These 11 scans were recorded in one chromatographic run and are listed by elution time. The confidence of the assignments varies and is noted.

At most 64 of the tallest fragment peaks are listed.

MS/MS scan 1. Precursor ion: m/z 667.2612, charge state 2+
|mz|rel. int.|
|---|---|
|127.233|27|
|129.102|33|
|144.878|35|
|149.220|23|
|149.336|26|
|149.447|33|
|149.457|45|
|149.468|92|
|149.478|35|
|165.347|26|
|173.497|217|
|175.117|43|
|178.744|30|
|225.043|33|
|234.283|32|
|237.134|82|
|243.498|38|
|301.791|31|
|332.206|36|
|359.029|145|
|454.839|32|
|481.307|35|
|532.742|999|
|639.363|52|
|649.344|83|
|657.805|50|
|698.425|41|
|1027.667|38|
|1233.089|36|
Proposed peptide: none found

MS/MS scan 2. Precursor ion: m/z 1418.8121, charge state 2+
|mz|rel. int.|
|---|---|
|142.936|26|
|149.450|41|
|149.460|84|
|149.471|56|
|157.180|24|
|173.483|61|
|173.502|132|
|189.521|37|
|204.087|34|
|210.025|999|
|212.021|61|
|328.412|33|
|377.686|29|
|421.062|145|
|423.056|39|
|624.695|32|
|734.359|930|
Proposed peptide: unidentified

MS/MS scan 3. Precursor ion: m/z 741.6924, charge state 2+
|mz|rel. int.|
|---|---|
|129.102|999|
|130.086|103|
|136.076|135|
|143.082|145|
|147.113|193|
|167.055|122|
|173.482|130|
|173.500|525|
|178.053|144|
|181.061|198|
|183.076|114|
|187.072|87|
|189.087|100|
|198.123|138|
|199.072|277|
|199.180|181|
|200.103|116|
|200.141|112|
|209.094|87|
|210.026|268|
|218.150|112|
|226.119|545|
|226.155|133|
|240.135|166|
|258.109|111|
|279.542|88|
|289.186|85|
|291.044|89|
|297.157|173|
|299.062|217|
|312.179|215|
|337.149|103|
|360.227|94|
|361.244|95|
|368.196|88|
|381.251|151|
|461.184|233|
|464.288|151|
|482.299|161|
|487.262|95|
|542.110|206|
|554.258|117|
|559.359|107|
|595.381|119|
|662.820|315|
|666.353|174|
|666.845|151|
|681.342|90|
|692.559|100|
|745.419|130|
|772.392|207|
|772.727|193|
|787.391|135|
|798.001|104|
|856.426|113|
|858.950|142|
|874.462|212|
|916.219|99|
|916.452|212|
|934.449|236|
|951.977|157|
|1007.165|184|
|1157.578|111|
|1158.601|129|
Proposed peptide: no peptide assigned

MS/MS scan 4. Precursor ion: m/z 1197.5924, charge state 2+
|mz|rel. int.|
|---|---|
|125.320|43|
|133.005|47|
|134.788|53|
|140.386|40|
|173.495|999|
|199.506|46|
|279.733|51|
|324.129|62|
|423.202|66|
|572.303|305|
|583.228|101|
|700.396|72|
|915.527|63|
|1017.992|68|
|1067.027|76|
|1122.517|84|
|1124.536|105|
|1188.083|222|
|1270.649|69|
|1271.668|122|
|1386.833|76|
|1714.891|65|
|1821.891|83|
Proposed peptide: none found

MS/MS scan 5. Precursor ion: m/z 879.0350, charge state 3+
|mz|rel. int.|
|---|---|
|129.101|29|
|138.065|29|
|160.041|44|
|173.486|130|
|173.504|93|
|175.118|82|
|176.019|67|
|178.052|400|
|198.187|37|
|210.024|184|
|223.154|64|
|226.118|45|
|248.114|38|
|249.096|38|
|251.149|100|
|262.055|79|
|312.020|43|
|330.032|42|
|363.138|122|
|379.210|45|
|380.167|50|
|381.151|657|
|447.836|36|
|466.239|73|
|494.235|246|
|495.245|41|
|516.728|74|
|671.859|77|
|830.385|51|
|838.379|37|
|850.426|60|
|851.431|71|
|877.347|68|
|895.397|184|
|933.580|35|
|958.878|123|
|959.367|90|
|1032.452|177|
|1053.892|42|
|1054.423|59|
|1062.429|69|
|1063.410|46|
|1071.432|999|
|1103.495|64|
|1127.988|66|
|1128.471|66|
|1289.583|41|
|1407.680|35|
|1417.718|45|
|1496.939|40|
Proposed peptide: unknown

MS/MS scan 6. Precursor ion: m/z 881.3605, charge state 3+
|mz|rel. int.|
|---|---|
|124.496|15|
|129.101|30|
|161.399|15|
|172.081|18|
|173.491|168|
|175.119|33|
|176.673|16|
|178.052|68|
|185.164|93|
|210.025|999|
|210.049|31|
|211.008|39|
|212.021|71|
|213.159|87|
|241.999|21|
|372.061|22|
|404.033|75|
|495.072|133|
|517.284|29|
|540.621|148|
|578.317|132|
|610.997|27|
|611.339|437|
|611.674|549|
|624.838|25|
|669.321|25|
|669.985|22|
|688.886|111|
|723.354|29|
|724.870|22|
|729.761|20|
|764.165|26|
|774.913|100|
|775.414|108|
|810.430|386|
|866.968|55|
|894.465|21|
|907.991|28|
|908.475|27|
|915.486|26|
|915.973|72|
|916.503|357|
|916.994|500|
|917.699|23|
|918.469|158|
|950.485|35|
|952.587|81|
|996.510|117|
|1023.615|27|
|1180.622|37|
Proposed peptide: no peptide assigned

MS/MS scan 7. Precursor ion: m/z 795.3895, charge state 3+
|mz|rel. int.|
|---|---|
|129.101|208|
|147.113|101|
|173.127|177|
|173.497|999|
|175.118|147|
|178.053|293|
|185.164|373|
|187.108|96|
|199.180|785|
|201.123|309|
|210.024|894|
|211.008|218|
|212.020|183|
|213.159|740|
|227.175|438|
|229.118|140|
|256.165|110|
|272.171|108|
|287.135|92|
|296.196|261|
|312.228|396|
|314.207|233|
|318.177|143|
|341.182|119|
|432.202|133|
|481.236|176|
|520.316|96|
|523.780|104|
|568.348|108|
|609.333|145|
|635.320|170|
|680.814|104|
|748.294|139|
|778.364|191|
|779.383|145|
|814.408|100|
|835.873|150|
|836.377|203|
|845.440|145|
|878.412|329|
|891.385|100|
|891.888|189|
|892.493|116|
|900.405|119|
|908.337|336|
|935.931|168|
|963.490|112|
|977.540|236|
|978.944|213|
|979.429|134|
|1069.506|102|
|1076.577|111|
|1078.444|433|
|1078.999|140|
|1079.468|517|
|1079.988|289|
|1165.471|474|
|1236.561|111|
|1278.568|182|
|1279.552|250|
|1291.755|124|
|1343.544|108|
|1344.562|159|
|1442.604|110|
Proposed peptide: unidentified

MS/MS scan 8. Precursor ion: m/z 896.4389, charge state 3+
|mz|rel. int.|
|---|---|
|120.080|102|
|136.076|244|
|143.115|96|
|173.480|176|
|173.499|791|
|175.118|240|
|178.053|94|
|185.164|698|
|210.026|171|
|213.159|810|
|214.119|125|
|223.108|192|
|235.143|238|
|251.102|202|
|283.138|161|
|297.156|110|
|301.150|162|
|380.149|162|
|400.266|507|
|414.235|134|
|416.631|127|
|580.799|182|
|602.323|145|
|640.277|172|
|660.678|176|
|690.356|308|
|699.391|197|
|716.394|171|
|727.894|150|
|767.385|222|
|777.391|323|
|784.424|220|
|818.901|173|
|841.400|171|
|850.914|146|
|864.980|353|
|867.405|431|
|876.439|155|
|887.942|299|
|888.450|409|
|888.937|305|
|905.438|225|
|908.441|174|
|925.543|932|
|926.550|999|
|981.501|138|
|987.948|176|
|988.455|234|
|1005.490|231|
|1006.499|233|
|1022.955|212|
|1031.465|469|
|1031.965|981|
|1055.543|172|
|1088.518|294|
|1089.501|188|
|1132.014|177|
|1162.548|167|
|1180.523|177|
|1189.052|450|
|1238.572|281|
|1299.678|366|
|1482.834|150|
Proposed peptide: unassigned

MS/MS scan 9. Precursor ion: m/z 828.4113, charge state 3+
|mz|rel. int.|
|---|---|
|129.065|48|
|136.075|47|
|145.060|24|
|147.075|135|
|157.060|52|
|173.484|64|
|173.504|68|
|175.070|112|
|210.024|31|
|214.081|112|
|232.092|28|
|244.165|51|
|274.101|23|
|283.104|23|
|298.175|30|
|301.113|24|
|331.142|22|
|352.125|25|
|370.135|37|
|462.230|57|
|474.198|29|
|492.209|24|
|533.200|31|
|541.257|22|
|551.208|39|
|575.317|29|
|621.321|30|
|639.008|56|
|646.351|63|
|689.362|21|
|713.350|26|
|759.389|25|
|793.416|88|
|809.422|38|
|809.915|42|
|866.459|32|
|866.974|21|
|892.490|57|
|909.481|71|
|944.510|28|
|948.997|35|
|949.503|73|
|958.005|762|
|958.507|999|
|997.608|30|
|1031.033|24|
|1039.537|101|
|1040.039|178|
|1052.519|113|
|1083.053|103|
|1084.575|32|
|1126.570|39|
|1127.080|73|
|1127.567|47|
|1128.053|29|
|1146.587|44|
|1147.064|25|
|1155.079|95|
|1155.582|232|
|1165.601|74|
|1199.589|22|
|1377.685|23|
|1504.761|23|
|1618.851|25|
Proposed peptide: no peptide assigned

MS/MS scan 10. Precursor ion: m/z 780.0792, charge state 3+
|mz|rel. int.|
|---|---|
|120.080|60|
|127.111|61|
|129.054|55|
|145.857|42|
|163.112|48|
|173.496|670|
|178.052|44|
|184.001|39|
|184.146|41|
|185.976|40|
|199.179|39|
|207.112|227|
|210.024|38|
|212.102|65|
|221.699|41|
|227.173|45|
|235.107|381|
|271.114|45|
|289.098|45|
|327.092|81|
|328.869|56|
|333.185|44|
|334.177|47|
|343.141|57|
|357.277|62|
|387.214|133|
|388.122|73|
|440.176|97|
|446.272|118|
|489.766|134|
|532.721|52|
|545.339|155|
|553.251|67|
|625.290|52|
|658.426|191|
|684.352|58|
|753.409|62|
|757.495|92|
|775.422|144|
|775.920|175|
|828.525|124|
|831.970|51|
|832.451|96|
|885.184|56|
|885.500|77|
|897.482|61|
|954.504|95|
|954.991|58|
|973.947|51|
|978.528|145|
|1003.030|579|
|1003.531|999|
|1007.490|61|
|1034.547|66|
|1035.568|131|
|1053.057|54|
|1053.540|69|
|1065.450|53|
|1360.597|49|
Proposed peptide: none found

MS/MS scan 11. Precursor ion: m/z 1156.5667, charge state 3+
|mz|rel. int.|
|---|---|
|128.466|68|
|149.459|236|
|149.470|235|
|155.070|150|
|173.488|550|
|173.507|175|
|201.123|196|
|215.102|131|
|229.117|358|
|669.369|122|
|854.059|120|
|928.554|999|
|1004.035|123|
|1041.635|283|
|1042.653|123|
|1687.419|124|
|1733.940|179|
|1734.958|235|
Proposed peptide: no peptide assigned

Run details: organism=Mus musculus. Proteolysis: trypsin. Fragmentation by HCD; spectra measured on Orbitrap Fusion Lumos.